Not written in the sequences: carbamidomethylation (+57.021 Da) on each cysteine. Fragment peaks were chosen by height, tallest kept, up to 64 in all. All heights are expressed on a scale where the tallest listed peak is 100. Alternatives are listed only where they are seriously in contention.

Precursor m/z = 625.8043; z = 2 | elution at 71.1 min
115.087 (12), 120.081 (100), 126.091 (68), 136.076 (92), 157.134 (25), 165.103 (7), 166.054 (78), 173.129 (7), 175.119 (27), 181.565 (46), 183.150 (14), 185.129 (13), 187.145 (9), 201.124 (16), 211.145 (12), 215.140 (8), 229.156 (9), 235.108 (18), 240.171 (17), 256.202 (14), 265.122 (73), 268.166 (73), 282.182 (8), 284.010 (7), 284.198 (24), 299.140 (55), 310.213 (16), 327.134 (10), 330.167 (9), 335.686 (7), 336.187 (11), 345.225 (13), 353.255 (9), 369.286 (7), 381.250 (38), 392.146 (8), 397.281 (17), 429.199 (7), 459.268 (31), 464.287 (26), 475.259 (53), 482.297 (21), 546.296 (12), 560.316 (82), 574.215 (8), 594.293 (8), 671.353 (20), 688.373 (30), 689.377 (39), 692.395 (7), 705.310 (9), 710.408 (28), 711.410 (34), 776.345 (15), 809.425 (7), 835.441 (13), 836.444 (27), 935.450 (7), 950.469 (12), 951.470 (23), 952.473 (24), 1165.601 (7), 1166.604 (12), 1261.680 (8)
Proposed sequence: ALEDEFAPIVM[Oxidation] (99%)
Mods: oxidation on M11
Mass error: +3.2 ppm
Matched intensity: 32%
From protein: RuvB-like protein 2 (RVB2, Q12464)
Location: 312-322
Taxon: Saccharomyces cerevisiae
Observed mass: 1249.594 Da
Termini: one end was not made by the enzyme
Identified fragments:
115.087 12 ?
120.081 100 imm. F
126.091 68 ?
136.076 92 ?
157.134 25 a_2
165.103 7 ?
166.054 78 y_1
173.129 7 ?
175.119 27 ?
181.565 46 ?
183.150 14 ?
185.129 13 b_2
187.145 9 ?
201.124 16 y_2-CH4SO
211.145 12 ?
215.140 8 ?
229.156 9 ?
235.108 18 ?
240.171 17 ?
256.202 14 ?
265.122 73 y_2
268.166 73 ?
282.182 8 API internal
284.010 7 ?
284.198 24 ?
299.140 55 ?
310.213 16 PIV internal
327.134 10 ?
330.167 9 ?
335.686 7 ?
336.187 11 ?
345.225 13 ?
353.255 9 ?
369.286 7 ?
381.250 38 APIV internal
392.146 8 DEF internal
397.281 17 ?
429.199 7 b_4
459.268 31 ?
464.287 26 ?
475.259 53 y_4
482.297 21 y_5-CH4SO
546.296 12 y_5
560.316 82 ?
574.215 8 ?
594.293 8 ?
671.353 20 ?
688.373 30 ?
689.377 39 ?
692.395 7 ?
705.310 9 b_6
710.408 28 ?
711.410 34 ?
776.345 15 b_7
809.425 7 ?
835.441 13 ?
836.444 27 ?
935.450 7 ?
950.469 12 ?
951.470 23 ?
952.473 24 ?
1165.601 7 ?
1166.604 12 ?
1261.680 8 ?

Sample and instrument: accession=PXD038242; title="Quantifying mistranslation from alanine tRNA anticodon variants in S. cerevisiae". organism=Saccharomyces cerevisiae. Experimental condition: material: cells; medium: medium lacking leucine and uracil. Proteins were proteolysed with trypsin. Instrument used: Orbitrap Eclipse. Fragmentation used: HCD.